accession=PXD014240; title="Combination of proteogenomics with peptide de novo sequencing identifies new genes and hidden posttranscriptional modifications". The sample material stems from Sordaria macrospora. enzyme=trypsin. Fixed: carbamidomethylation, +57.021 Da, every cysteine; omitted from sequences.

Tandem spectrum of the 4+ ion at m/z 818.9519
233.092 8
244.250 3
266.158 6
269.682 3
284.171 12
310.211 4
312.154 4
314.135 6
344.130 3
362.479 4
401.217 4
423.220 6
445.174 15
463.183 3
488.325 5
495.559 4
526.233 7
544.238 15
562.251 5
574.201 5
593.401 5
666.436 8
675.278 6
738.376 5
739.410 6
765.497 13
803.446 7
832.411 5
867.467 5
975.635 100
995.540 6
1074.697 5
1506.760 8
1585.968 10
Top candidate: MTETVMPPDLLALM[Oxidation]KPEWVVPLVAVLVHK
Confidence: fairly high, 85%
Mods: oxidation on M14
Formula: C152H250N34O39S3
Monoisotopic mass: 3271.7787 Da
Matched intensity: 74%
Backbone bonds with an ion: 9 of 28
Precursor neutral mass: 3271.778 Da
Order not fixed by the main ion series: M1-T2, E3-T4, M6-K15, P16-V19, P21-L22, A24-V27, H28-K29
Identified fragments:
| m/z | ion |
|---|---|
| 975.635 | y9+ |
| 445.174 | b4-H2O+ |
| 544.238 | b5-H2O+ |
| 765.497 | y7+ |
| 284.171 | y2+ |
| 1585.968 | y14+ |
| 233.092 | b2+ |
| 666.436 | y6+ |
| 423.220 | int(PPDL) |
| 266.158 | y2-H2O+ |
| 675.278 | b6-H2O+ |
| 562.251 | b5+ |
| 593.401 | int(PLVAVL) |
| 1074.697 | y10+ |
| 488.325 | y9++ |
| 310.211 | int(VPL) |
| 463.183 | b4+ |
| 344.130 | b3-H2O+ |